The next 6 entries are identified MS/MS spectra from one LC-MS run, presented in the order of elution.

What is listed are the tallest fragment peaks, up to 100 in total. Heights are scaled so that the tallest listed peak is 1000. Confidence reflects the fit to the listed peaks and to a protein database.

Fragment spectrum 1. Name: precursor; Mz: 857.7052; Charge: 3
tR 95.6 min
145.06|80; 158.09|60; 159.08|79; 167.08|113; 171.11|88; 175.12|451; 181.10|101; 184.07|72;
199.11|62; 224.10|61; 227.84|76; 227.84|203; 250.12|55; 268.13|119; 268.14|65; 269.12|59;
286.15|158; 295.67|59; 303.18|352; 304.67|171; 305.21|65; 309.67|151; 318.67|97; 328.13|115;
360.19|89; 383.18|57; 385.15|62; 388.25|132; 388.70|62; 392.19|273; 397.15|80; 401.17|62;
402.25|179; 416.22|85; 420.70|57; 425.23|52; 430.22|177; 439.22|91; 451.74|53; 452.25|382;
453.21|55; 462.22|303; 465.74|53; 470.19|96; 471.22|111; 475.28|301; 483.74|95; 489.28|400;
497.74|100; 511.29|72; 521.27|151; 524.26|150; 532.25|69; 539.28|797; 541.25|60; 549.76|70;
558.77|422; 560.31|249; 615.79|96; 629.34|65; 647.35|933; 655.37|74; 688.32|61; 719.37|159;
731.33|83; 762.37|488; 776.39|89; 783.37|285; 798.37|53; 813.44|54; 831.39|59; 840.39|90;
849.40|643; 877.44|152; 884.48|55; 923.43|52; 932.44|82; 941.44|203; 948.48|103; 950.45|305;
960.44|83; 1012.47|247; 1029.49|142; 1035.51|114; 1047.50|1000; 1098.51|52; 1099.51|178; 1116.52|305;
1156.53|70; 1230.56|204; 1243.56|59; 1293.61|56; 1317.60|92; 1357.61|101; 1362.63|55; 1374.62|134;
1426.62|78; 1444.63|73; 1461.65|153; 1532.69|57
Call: (tmtpro)-M(ox)SPM(ox)GTASGSNS(ph)PTSDSASVQR
Chance of being right: 99%
Precursor neutral mass: 2570.094 Da
Identified fragments:
175.12	y1
303.18	y2
402.25	y3
489.28	y4
560.31	y5
647.35	y6
762.37	y7
849.40	y8
950.45	y9
1047.50	y10
524.26	y10^2
452.25	b1
539.28	b2
783.37	b4
840.39	b5
941.44	b6
1012.47	b7
1099.51	b8
1156.53	b9
1243.56	b10
1357.61	b11
158.09	y1-NH3
286.15	y2-NH3
629.34	y6-H2O
831.39	y8-H2O
932.44	y9-H2O
1029.49	y10-H2O
1116.52	y11-H3PO4
558.77	y11-H3PO4^2
1230.56	y12-H3PO4
615.79	y12-H3PO4^2
1317.60	y13-H3PO4
1374.62	y14-H3PO4
1461.65	y15-H3PO4
731.33	y15-H3PO4^2
1532.69	y16-H3PO4
475.28	b2-CH4SO
521.27	b2-H2O
719.37	b4-CH4SO
776.39	b5-CH4SO
877.44	b6-CH4SO
923.43	b6-H2O
948.48	b7-CH4SO
1035.51	b8-CH4SO
1293.61	b11-CH4SO
1426.62	b12-H3PO4
511.29	a2
145.06	internal SG
159.08	internal GT
171.11	internal PT-CO
181.10	internal PT-H2O
199.11	internal PT
401.17	internal PTSD
305.21	whole tag

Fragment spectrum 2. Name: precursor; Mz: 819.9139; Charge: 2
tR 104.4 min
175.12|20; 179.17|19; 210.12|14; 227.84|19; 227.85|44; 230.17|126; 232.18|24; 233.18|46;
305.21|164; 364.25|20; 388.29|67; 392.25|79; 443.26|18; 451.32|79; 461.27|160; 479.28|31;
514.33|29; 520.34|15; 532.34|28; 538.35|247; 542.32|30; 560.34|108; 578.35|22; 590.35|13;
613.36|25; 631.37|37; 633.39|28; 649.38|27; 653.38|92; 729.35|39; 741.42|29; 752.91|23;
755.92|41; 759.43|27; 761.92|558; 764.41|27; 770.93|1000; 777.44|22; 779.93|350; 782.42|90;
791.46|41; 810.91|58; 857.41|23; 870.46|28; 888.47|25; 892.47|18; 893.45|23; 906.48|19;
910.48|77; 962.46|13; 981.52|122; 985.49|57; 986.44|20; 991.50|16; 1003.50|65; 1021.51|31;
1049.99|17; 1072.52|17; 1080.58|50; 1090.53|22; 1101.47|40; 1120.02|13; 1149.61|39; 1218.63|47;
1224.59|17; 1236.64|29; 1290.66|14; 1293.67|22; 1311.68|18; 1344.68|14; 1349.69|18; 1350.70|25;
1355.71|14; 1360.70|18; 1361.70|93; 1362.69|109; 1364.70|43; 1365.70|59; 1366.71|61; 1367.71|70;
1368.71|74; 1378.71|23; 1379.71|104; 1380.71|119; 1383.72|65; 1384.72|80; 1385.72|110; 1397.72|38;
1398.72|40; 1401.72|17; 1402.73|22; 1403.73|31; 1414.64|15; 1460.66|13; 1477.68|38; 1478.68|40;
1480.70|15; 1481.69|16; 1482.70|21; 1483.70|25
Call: (tmtpro)-SS(ph)VAQEDSK(tmtpro)
Chance of being right: 99%
Precursor neutral mass: 1637.813 Da
Identified fragments:
451.32	y1
538.35	y2
653.38	y3
782.42	y4
910.48	y5
981.52	y6
1080.58	y7
392.25	b1
729.35	b4
857.41	b5
986.44	b6
1101.47	b7
520.34	y2-H2O
764.41	y4-H2O
892.47	y5-H2O
893.45	y5-NH3
1149.61	y8-H3PO4
461.27	b2-H3PO4
560.34	b3-H3PO4
631.37	b4-H3PO4
759.43	b5-H3PO4
888.47	b6-H3PO4
1003.50	b7-H3PO4
1090.53	b8-H3PO4
364.25	a1
770.93	precursor-H3PO4^2
810.91	precursor-H2O^2
305.21	whole tag

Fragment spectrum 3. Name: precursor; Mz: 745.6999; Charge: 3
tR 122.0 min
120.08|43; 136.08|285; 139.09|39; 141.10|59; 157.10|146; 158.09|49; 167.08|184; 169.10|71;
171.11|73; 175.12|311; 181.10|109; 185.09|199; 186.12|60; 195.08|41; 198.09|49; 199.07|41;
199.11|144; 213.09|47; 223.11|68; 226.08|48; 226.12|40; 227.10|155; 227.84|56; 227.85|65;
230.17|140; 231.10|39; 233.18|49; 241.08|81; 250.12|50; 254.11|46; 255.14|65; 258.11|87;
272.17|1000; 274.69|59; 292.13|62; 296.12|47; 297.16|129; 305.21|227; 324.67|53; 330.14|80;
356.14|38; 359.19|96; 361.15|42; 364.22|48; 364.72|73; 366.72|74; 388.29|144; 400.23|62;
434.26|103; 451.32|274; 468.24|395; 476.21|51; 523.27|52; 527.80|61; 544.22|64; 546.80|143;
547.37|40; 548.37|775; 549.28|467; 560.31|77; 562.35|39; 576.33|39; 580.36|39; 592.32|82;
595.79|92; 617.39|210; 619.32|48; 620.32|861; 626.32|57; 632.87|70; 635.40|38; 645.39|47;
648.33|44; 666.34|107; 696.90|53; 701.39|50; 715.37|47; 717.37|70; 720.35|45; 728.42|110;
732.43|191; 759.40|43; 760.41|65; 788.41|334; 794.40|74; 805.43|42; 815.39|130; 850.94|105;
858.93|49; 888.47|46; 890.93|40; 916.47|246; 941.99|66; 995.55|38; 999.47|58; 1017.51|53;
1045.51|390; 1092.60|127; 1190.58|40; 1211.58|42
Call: (tmtpro)-EDAPAQEPSYQS(ph)PK(tmtpro)
Chance of being right: 98%
Precursor neutral mass: 2234.078 Da
Identified fragments:
451.32	y1
548.37	y2
274.69	y2^2
715.37	y3
1190.58	y7
595.79	y7^2
434.26	b1
549.28	b2
620.32	b3
717.37	b4
788.41	b5
916.47	b6
1045.51	b7
617.39	y3-H3PO4
995.55	y6-H3PO4
1092.60	y7-H3PO4
546.80	y7-H3PO4^2
759.40	y11-H3PO4^2
1211.58	b9-H2O
592.32	a3
760.41	a5
888.47	a6
1017.51	a7
297.16	internal PAQ
476.21	internal PSYQ
136.08	imm Y
305.21	whole tag

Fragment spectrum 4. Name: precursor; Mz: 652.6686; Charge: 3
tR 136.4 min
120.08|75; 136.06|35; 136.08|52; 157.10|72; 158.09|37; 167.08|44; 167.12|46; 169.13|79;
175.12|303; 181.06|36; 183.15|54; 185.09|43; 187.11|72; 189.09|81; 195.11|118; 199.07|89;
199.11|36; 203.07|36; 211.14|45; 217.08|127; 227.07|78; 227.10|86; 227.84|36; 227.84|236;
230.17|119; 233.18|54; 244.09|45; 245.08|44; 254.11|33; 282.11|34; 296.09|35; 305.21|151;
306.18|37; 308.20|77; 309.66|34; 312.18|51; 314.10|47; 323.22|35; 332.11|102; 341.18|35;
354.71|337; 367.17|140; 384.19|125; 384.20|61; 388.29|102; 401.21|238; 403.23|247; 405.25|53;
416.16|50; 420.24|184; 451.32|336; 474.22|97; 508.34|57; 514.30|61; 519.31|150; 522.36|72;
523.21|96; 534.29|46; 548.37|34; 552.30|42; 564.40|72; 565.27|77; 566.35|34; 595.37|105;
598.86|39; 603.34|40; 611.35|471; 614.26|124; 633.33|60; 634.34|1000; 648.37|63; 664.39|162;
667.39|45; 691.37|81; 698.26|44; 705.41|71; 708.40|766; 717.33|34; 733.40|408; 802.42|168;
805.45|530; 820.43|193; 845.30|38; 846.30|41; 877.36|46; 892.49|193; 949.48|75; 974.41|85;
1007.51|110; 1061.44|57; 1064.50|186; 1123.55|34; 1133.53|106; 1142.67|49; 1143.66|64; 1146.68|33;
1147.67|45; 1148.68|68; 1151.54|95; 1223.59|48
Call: (tmtpro)-DVDVSEDSPPPLPER
Chance of being right: 99%
Precursor neutral mass: 1954.984 Da
Identified fragments:
175.12	y1
401.21	y3
514.30	y4
611.35	y5
306.18	y5^2
708.40	y6
354.71	y6^2
805.45	y7
403.23	y7^2
892.49	y8
1007.51	y9
1223.59	y11
420.24	b1
519.31	b2
634.34	b3
733.40	b4
820.43	b5
949.48	b6
1064.50	b7
1151.54	b8
158.09	y1-NH3
384.19	y3-NH3
691.37	y6-NH3
802.42	b5-H2O
1133.53	b8-H2O
705.41	a4
1123.55	a8
157.10	internal SP-CO
167.08	internal SP-H2O
167.12	internal PP-CO
183.15	internal PL-CO
185.09	internal SP
187.11	internal VS
189.09	internal SE-CO
195.11	internal PP
199.07	internal SE-H2O
199.11	internal PE-CO
203.07	internal DS
211.14	internal PL
217.08	internal SE
227.07	internal ED-H2O
227.10	internal PE
245.08	internal ED
308.20	internal PPL
314.10	internal SED-H2O
332.11	internal SED
405.25	internal PPPL
534.29	internal PPLPE
305.21	whole tag

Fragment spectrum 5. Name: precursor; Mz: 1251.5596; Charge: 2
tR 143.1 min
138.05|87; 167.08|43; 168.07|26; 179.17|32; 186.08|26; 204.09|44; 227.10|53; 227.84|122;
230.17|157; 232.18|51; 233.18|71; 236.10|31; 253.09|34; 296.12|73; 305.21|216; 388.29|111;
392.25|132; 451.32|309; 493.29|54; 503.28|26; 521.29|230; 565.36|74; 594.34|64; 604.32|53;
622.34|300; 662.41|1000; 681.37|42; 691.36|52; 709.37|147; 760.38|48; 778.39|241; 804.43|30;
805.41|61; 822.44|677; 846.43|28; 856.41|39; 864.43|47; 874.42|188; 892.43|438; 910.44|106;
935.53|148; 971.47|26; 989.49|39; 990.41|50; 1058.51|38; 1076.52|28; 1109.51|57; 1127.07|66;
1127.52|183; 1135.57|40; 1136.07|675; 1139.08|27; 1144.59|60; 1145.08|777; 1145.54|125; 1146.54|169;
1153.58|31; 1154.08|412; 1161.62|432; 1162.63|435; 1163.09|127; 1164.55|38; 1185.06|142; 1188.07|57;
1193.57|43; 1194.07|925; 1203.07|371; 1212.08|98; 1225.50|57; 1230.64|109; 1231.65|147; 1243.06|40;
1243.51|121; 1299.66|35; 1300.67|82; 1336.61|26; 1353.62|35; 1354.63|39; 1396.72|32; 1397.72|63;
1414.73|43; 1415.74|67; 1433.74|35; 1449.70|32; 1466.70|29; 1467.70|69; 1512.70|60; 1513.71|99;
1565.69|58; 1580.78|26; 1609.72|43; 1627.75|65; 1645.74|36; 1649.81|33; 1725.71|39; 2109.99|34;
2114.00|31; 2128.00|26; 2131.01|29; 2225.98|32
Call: (tmtpro)-SETSS(ph)NPSS(ph)PEIC(cam)PNK(tmtpro)
Chance of being right: 98%
Precursor neutral mass: 2501.105 Da
Identified fragments:
451.32	y1
565.36	y2
662.41	y3
822.44	y4
935.53	y5
1161.62	y7
1512.70	y10
392.25	b1
521.29	b2
622.34	b3
709.37	b4
990.41	b6
804.43	y4-H2O
805.41	y4-NH3
1144.59	y7-NH3
1230.64	y8-H3PO4
1414.73	y10-H3PO4
1609.72	y11-NH3
503.28	b2-H2O
604.32	b3-H2O
691.36	b4-H2O
778.39	b5-H3PO4
892.43	b6-H3PO4
989.49	b7-H3PO4
1076.52	b8-H3PO4
1243.51	b9-H3PO4
493.29	a2
594.34	a3
681.37	a4
305.21	whole tag
1162.63	y7 13C
1231.65	y8-H3PO4 13C
1415.74	y10-H3PO4 13C
1513.71	y10 13C

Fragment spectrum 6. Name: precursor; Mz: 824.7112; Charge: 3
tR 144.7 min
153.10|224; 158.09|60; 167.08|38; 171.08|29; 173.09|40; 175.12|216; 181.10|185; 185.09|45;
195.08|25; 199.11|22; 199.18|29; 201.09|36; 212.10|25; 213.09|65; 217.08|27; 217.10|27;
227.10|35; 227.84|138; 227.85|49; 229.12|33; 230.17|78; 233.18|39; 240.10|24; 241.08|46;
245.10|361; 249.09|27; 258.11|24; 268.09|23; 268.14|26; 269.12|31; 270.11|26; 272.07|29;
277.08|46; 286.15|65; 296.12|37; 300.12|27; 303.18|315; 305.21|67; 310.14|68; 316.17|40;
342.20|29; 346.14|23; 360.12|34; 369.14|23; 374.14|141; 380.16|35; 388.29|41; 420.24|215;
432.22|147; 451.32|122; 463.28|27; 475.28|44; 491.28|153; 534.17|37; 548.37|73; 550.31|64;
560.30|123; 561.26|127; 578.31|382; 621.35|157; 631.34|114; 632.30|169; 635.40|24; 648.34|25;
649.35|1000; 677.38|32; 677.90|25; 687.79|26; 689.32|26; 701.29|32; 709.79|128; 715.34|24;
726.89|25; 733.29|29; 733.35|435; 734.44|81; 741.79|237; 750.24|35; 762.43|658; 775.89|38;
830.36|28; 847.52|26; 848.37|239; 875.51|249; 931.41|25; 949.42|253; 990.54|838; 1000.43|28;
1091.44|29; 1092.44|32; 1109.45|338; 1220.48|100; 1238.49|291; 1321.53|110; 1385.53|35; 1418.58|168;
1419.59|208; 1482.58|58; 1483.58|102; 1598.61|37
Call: (tmtpro)-DASALLDPM(ox)EC(cam)TDTAEEQR
Chance of being right: 99%
Precursor neutral mass: 2471.112 Da
Identified fragments:
175.12	y1
303.18	y2
432.22	y3
561.26	y4
632.30	y5
733.35	y6
848.37	y7
949.42	y8
1109.45	y9
1238.49	y10
1385.53	y11
1482.58	y12
741.79	y12^2
420.24	b1
491.28	b2
578.31	b3
649.35	b4
762.43	b5
875.51	b6
990.54	b7
158.09	y1-NH3
286.15	y2-NH3
715.34	y6-H2O
830.36	y7-H2O
931.41	y8-H2O
1091.44	y9-H2O
1220.48	y10-H2O
1321.53	y11-CH4SO
1418.58	y12-CH4SO
709.79	y12-CH4SO^2
560.30	b3-H2O
631.34	b4-H2O
463.28	a2
550.31	a3
621.35	a4
734.44	a5
847.52	a6
173.09	internal TA
185.09	internal DP-CO
201.09	internal AE
213.09	internal DP
217.08	internal TD
217.10	internal PM(ox)-CO
229.12	internal LD
240.10	internal EQ-H2O
245.10	internal PM(ox)
249.09	internal M(ox)E-CO
258.11	internal EQ
277.08	internal M(ox)E
342.20	internal LLD
360.12	internal DPM(ox)
374.14	internal PM(ox)E
534.17	internal PM(ox)EC(cam)
750.24	internal PM(ox)EC(cam)TD
305.21	whole tag
1092.44	y9-H2O 13C
1419.59	y12-CH4SO 13C
1483.58	y12 13C

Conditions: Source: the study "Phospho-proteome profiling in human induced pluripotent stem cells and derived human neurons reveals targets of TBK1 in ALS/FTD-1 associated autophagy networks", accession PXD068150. Source species: Homo sapiens. The sample: method: TMTpro 18-plex, Orbitrap HCD MS2. The digesting enzyme was trypsin. Ion dissociation was performed by HCD.